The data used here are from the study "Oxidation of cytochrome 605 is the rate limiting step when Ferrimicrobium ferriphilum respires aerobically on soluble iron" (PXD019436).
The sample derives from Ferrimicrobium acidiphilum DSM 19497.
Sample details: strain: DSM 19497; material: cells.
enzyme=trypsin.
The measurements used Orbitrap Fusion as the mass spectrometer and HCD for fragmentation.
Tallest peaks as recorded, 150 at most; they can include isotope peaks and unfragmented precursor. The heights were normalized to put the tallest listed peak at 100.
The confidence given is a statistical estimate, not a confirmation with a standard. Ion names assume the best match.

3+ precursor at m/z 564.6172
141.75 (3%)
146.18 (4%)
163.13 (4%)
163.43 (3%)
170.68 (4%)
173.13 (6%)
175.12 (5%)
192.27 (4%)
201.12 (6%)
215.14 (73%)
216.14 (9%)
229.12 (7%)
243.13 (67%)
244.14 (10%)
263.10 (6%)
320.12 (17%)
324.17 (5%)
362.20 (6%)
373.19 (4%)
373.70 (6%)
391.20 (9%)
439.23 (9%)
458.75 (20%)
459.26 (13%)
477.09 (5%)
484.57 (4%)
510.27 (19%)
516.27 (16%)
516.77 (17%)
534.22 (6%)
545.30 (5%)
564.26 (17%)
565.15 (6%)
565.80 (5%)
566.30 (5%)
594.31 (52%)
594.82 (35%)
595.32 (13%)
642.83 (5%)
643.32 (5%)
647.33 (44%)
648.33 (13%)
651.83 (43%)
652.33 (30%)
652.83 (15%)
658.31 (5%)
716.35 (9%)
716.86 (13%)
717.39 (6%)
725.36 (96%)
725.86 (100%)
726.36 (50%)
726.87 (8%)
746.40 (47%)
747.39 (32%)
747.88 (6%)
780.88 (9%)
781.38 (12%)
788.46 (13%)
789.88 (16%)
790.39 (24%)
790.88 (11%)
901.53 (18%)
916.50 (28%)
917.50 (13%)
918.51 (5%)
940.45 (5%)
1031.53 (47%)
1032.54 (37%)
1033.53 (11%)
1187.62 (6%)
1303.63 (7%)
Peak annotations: 175.12 y1, 439.23 y3, 510.27 y4, 647.33 y5, 324.17 y5++, 746.40 y6, 373.70 y6++, 916.50 y8, 458.75 y8++, 1031.53 y9, 516.27 y9++, 1187.62 y11, 594.31 y11++, 651.83 y12++, 725.36 y13++, 789.88 y14++, 243.13 b2, 642.83 y12-H2O++, 716.35 y13-H2O++, 780.88 y14-H2O++, 215.14 a2, 263.10 int(FD), 320.12 int(FDG), 216.14 a2 isotope, 244.14 b2 isotope, 459.26 y8++ isotope, 516.77 y9++ isotope, 594.82 y11++ isotope, 595.32 y11++ 2nd isotope, 643.32 y12-H2O++ isotope, 648.33 y5 isotope, 652.33 y12++ isotope, 652.83 y12++ 2nd isotope, 725.86 y13++ isotope, 726.36 y13++ 2nd isotope, 726.87 y13++ 3rd isotope, 747.39 y6 isotope, 781.38 y14-H2O++ isotope, 790.39 y14++ isotope, 790.88 y14++ 2nd isotope, 917.50 y8 isotope, 918.51 y8 2nd isotope, 1032.54 y9 isotope
ID: LEFDGVDGIVHATYR (99%)
Modifications: none
Precursor error: -1.0 ppm
Explained intensity: 85%
Bond coverage: 11 of 14
Measured neutral mass: 1690.830 Da